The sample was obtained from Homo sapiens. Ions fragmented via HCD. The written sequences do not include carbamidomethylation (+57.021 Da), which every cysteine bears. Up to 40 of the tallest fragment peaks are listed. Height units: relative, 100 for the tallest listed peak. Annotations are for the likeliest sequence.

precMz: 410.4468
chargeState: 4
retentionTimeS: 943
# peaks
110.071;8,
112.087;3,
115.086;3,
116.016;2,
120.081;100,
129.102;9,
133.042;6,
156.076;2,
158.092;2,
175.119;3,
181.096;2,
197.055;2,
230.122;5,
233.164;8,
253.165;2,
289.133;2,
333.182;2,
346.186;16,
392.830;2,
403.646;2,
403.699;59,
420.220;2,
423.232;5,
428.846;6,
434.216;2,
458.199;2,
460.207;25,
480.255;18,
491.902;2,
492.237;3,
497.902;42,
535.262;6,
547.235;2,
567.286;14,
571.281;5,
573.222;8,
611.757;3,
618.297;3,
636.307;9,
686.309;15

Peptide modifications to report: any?
No reportable modification.

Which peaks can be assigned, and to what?
ion	m/z
y1 +R	175.119
y3 +VC	434.216
y4 +T	535.262
y5++ +R	346.186
y6++ +D	403.699
y9++ +GDD	547.235
y10++ +E	611.757
y11+++ +R	460.207
y12+++ +I	497.902
y1-NH3	158.092
a2	233.164
int REGD	458.199
Imm-R-NH3	112.087
Imm-F	120.081
Imm-C(cam)	133.042

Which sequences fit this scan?
FIREGDDDRTVCR
Conf.: 0.99

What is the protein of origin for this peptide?
Clusterin (CLU, P10909), residues 274 to 286.

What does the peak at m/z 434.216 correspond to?
The annotation at m/z 434.216 is y3, which stands for the last 3 residues (VCR), charge 1+.